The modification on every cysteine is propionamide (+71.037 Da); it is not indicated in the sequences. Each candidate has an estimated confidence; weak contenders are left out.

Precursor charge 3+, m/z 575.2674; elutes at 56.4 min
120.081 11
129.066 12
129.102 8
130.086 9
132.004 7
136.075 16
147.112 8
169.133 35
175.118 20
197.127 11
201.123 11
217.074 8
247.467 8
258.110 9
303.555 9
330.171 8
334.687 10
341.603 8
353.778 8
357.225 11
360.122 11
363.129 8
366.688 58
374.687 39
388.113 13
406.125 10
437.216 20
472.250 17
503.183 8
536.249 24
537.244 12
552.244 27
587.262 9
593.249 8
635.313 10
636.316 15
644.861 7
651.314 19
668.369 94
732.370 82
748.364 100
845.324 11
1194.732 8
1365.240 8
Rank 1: GAEEM(+15.99)ETVIPVDVM(+31.99)R (90%)
PTMs: oxidation on M5 and dioxidation on M14
Molecular formula: C70H118N18O28S2
Theoretical neutral mass: 1722.7804 Da
Matched intensity: 34%
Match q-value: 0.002
Taxon: Bos taurus
Order not shown by the fragments: G1-A2, E4-I9, V13-M14
Fragment assignments:
b2 129.066
y1 175.118
b3 258.110
y6^2 374.687
internal EEM(+15.99) 406.125
y3 437.216
y8-NH3^2 472.250
y4 552.244
y5 651.314
y6 748.364
b8-H2O 845.324

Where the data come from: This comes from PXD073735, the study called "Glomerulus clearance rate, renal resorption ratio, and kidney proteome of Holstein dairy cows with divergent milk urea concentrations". organism=Bos taurus. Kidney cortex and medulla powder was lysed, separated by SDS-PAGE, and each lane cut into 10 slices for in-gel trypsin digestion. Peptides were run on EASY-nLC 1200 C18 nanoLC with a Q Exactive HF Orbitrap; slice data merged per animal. Sample details: strain: German Holstein; material: kidney cortex and medulla; medium: total mixed ration, 15% crude protein. Protein cleavage by trypsin. Instrument | Q Exactive HF.